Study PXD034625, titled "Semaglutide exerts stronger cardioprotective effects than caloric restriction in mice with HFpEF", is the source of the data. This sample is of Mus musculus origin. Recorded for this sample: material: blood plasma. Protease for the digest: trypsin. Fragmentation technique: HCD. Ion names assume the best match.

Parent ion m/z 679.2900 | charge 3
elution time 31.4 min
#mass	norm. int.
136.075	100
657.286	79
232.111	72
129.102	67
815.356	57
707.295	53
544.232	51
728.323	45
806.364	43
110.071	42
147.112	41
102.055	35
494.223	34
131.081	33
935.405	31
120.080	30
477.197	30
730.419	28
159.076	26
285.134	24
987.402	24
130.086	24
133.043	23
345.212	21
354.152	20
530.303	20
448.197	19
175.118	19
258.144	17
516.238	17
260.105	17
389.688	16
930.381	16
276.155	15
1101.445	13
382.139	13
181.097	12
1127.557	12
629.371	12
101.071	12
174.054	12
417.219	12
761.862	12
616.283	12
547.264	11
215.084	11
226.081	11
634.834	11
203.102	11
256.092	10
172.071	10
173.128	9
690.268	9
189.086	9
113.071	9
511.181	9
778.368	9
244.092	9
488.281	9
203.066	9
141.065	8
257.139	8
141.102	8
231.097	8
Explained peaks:
  102.055 immonium E
  110.071 immonium H
  120.080 immonium F
  129.102 y1-H2O
  130.086 y1-NH3
  131.081 int(SA-CO)
  133.043 a1
  136.075 immonium Y
  141.065 int(SA-H2O)
  147.112 y1
  159.076 int(SA)
  172.071 int(NG)
  203.066 int(DS)
  226.081 int(EN-H2O)
  232.111 a2
  244.092 int(EN)
  257.139 int(FH-CO)
  258.144 y2-H2O
  260.105 b2
  276.155 y2
  285.134 int(FH)
  354.152 b5^2+
  382.139 int(YW(diox))
  448.197 int(FHY)
  477.197 y3-NH3
  494.223 y3
  511.181 int(YW(diox)E)
  516.238 a4
  544.232 b4
  547.264 int(VFHY)
  657.286 y4
  707.295 b5
  728.323 y5
  778.368 a6
  806.364 b6
  815.356 y6
  930.381 y7
  935.405 b7
  987.402 y8
  1101.445 y9
Assignment: C(cam)VFHYVENGDSAYW(diox)EK (90%)
Chemical formula: C91H122N22O30S | Calculated mass: 2034.8418 Da | Mass error: +3.1 ppm | Intensity explained: 80% | Cleavages seen: 13 of 15 | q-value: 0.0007 | Residues the ladder does not order: C1-V2, F3-H4